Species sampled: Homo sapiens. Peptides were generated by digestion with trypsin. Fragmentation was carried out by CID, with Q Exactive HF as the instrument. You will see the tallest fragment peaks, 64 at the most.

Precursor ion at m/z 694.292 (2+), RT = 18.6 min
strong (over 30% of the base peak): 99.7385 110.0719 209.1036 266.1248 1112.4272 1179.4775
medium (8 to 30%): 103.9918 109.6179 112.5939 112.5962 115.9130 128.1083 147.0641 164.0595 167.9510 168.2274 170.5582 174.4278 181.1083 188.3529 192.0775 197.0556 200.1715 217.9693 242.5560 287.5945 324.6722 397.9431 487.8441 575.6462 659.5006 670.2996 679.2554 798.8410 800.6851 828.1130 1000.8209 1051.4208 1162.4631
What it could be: {"AHGAPEPEGEDEK plus a sodium ion in place of a proton (+21.982 Da), site not determined": "low, 40%"}
Fragment matches: 1051.42 (y9), 1179.48 (y11), 209.10 (b2), 266.12 (b3), 1112.43 (b11), 1162.46 (y11-NH3), 181.11 (a2), 110.07 (Imm-H)